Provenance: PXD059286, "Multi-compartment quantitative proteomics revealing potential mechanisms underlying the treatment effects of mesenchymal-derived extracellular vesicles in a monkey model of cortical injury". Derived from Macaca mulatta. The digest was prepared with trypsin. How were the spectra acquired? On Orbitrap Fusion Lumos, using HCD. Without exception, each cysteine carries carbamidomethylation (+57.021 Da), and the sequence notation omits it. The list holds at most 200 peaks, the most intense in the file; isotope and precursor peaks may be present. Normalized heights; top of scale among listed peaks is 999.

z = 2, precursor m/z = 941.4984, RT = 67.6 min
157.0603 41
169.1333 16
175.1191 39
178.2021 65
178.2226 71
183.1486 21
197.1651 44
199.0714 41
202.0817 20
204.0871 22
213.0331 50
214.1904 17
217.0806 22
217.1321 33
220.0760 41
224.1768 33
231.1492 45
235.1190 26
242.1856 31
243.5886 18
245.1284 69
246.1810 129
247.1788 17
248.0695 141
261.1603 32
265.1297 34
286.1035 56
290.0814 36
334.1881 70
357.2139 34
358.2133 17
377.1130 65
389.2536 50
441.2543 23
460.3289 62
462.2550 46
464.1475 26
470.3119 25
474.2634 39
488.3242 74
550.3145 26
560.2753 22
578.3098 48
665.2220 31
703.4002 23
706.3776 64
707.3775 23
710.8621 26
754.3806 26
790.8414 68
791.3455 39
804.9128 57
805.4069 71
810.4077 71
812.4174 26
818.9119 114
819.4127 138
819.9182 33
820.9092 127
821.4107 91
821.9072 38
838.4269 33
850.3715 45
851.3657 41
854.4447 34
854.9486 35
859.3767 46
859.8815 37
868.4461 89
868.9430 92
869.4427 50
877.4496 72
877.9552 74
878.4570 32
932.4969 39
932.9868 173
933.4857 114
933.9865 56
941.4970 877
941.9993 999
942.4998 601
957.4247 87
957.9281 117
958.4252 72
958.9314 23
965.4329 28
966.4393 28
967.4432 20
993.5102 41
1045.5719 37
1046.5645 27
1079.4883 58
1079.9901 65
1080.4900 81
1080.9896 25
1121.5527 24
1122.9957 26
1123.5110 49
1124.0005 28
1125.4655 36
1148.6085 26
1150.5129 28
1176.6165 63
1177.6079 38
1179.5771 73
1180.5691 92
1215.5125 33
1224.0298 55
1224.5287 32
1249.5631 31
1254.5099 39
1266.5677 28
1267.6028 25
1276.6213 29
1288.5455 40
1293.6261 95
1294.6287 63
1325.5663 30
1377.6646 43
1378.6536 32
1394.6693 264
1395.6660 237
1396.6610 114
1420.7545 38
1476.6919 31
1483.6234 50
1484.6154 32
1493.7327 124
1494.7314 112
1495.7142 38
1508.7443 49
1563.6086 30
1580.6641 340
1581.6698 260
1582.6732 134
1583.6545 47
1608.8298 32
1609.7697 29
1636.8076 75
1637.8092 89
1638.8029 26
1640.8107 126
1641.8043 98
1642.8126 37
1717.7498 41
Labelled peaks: 246.1810 y2; 462.2550 y4; 706.3776 y6; 993.5102 y8; 1179.5771 y10; 1293.6261 y11; 1394.6693 y12; 1493.7327 y13; 1640.8107 y14; 820.9092 y14²⁺; 877.4496 y15²⁺; 242.1856 b2; 389.2536 b3; 488.3242 b4; 703.4002 b6; 1045.5719 b9; 1176.6165 b10; 1420.7545 b12; 710.8621 b12²⁺; 754.3806 b13²⁺; 1636.8076 b14; 818.9119 b14²⁺; 868.4461 b15²⁺; 357.2139 y3-H2O; 819.4127 y7-H2O; 1276.6213 y11-NH3; 1377.6646 y12-NH3; 1476.6919 y13-NH3; 224.1768 b2-H2O; 470.3119 b4-H2O; 810.4077 b14-NH3²⁺; 214.1904 a2; 460.3289 a4; 932.4969 precursor-H2O²⁺; 932.9868 precursor-NH3²⁺; 941.4970 precursor²⁺; 199.0714 int. SE-H2O; 217.0806 int. SE; 217.1321 int. PF-CO; 245.1284 int. PF; 261.1603 int. LF; 707.3775 y6 M+1; 821.4107 y14²⁺ M+1; 821.9072 y14²⁺ M+2; 868.9430 b15²⁺ M+1; 869.4427 b15²⁺ M+2; 877.9552 y15²⁺ M+1; 878.4570 y15²⁺ M+2; 933.4857 precursor-NH3²⁺ M+1; 933.9865 precursor-NH3²⁺ M+2; 941.9993 precursor²⁺ M+1; 942.4998 precursor²⁺ M+2; 1294.6287 y11 M+1; 1395.6660 y12 M+1; 1396.6610 y12 M+2; 1494.7314 y13 M+1; 1637.8092 b14 M+1; 1638.8029 b14 M+2; 1641.8043 y14 M+1; 1642.8126 y14 M+2
Proposed peptides:
- KLFVTNGERMPFSEVK (confidence 0.99)
Error: +0.2 ppm
Intensity explained: 61%
Bond coverage: 13 of 15
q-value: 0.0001
Observed mass: 1880.982 Da
Residues whose order the peaks leave open: G7-E8, P11-F12
Probable second peptide in the scan: SCESNSPFPVHPGTAECCTTEGLER (3+), giving 175.1191 y1; 248.0695 b2; 377.1130 b3; 474.2634 y4; 665.2220 b6; 805.4069 y7; 965.4329 y8; 1125.4655 y9; 1254.5099 y10; 1580.6641 y14